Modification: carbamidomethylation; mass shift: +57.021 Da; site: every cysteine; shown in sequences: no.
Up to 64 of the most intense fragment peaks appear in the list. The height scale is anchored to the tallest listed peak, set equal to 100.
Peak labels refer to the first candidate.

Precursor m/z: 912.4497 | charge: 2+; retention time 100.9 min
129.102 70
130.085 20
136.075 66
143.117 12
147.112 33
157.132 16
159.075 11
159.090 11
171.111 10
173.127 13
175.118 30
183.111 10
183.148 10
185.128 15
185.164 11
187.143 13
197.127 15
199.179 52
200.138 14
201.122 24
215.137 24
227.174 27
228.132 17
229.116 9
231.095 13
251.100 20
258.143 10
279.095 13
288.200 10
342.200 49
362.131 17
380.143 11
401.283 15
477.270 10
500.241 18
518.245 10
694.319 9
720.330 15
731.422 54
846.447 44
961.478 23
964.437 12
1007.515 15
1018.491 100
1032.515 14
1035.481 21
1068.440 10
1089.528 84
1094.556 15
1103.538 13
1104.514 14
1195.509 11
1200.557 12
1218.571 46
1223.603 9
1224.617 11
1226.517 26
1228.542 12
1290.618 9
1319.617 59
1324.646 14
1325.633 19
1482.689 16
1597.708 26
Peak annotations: y1+ +R = 175.12 | y2+ +L = 288.20 | y3+ +L = 401.28 | y6+ +CGL = 731.42 | y7+ +N(deam) = 846.45 | y8+ +D = 961.48 | y9+ +G = 1018.49 | y10+ +A = 1089.53 | y11+ +E = 1218.57 | y12+ +T = 1319.62 | y13+ +Y = 1482.69 | y14+ +D = 1597.71 | b2+ +LL = 227.17 | b3+ +D = 342.20 | y11-H2O+ = 1200.56 | a2+ = 199.18 | internal GL-CO = 143.12 | internal GL = 171.11 | internal LD-CO = 201.12 | internal LD = 229.12 | internal TE = 231.10 | internal DY-CO = 251.10 | internal DY = 279.10 | internal DYT-H2O = 362.13 | internal DYT = 380.14 | immonium Y = 136.08
Suggested sequence: LLDYTEAGDN(deam)CGLLLR (prob. 99%)
Calculated monoisotopic mass: 1822.8771 Da
Matched intensity: 58%
Observed mass: 1822.885 Da
Order taken from the database: C11-L13

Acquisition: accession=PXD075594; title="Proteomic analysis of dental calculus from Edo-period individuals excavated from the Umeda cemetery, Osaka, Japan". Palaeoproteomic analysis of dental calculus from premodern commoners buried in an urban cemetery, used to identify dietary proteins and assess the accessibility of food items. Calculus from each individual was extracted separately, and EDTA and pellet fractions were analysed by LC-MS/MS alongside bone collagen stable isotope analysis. Conditions of this sample: organism: Homo sapiens; material: dental calculus (archaeological). Digest: trypsin. The peptide ions were fragmented by HCD; the mass spectrometer was Q Exactive Plus.